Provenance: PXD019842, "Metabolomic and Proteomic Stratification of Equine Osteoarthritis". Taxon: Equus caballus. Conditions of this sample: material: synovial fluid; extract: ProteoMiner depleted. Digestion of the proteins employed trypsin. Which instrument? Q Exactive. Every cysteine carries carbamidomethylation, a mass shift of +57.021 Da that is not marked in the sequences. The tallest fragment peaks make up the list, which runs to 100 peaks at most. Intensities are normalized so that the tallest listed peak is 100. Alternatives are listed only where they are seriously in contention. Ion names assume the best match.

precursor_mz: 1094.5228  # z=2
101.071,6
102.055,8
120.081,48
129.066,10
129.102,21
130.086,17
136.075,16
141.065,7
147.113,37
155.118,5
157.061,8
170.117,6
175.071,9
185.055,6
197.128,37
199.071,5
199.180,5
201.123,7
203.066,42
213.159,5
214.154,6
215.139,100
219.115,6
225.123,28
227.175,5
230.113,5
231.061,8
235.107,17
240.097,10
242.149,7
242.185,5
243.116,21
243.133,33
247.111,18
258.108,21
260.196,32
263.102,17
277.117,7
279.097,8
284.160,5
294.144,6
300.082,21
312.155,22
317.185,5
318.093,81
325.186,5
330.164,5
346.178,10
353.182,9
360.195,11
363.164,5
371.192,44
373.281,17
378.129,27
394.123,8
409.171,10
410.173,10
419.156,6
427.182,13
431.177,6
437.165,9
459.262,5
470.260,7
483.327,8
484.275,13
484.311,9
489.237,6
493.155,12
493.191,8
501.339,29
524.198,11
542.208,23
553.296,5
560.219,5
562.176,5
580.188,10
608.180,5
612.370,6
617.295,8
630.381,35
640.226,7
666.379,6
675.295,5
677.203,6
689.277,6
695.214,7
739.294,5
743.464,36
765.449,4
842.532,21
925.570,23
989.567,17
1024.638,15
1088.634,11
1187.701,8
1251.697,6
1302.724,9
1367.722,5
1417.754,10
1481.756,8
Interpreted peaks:
215.139	a2
318.093	internal SDD
120.081	immonium F
371.192	internal IEQ
203.066	internal SD
147.113	y1
743.464	y6
630.381	y5
243.133	b2
260.196	y2
501.339	y4
225.123	b2-H2O
378.129	internal DDF
542.208	b5-H2O
925.570	y8-CH4SO
312.155	b3-H2O
842.532	y7
129.102	y1-H2O
300.082	internal SDD-H2O
258.108	internal EQ
247.111	internal VM[Oxidation]
263.102	internal DF
130.086	y1-NH3
373.281	y3
235.107	internal DF-CO
989.567	y8
136.075	immonium Y
1024.638	y9-CH4SO
427.182	b4-H2O
484.275	internal IEQI
493.155	internal DDFD
1088.634	y9
360.195	internal M[Oxidation]VI
410.173	internal YVM[Oxidation]
346.178	internal VM[Oxidation]V
1417.754	y12-CH4SO
240.097	internal EQ-H2O
353.182	internal IEQ-H2O
484.311	y4-NH3
1302.724	y11-CH4SO
175.071	internal SD-CO
102.055	a1
394.123	internal DDY
231.061	internal DD
1187.701	y10-CH4SO
1481.756	y12
483.327	y4-H2O
493.191	internal DDYV
279.097	internal DY
470.260	internal VIEQ
201.123	internal LS
242.149	internal QI
185.055	internal SD-H2O
689.277	b6-H2O
1251.697	y10
612.370	y5-H2O
101.071	immonium Q
219.115	internal VM[Oxidation]-CO
214.154	internal QI-CO
431.177	internal LSDD
489.237	internal M[Oxidation]VIE
199.180	internal II-CO
227.175	internal II
330.164	b3
230.113	internal EQ-CO
560.219	b5
459.262	internal VM[Oxidation]VI
213.159	internal VI
242.185	y2-H2O
Peptide matches:
1. ELSDDFDDYVM[Oxidation]VIEQIIK, almost certain, 99%
Modified residues: oxidation on M11
Theoretical neutral mass: 2187.0293 Da
Precursor error: +0.8 ppm
Backbone bonds with an ion: 14 of 17
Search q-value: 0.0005
Protein: Complement C3 (C3, F7BTW7)
Species: Equus caballus